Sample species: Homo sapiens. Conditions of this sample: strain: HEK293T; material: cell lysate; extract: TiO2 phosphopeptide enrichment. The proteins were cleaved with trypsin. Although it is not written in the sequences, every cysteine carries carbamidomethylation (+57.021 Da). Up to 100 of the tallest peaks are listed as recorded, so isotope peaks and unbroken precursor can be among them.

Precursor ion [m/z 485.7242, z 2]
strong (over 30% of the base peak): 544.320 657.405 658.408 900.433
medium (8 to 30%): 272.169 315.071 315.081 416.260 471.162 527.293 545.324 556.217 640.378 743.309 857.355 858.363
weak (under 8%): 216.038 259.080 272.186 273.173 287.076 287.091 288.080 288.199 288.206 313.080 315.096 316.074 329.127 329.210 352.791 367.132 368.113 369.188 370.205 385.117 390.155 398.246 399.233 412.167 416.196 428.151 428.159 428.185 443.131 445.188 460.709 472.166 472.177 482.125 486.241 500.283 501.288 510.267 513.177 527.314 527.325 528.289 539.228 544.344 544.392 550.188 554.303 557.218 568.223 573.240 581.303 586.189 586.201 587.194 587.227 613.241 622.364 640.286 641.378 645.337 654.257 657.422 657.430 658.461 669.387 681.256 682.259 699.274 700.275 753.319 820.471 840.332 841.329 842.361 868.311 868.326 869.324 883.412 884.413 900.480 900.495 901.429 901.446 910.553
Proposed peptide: LNY[Phospho]LDPR
Assignment confidence: highly likely, 90%
Modifications: phosphorylation on Y3
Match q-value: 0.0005
Neutral mass: 969.434 Da
Residues whose order the peaks leave open: L4-D5, P6-R7
Peak identities:
  272.169 y2
  500.283 y4
  743.309 y5
  857.355 y6
  471.162 b3
  699.274 b5
  369.188 y3-18
  840.332 y6-17
  681.256 b5-18
  273.173 y2 iso1
  472.166 b3 iso1
  501.288 y4 iso1
  700.275 b5 iso1
  858.363 y6 iso1